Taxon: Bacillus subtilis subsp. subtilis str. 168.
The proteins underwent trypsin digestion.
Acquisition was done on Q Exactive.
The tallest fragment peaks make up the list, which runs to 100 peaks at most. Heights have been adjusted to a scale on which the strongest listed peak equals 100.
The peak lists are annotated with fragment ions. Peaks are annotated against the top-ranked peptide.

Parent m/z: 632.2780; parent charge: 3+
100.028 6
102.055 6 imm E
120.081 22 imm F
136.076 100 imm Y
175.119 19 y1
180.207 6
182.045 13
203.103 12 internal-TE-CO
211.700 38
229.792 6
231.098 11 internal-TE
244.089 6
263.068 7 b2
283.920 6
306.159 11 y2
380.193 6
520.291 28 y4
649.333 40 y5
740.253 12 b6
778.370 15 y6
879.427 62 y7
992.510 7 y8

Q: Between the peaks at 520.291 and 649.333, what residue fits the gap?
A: Between the peaks lies a gap of 129.042, matching glutamate (E), for which the residue mass is 129.043.

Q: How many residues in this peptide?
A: A total of 15 residues.

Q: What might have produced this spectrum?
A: DM[Oxidation]QDSFYITEETLMR
Estimated confidence: confident, 99%

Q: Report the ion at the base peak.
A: You are looking at imm Y at m/z 136.076, which corresponds to the immonium ion of tyrosine.

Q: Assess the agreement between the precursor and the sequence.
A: Calculated m/z 632.2781 implies an error of -0.2 ppm.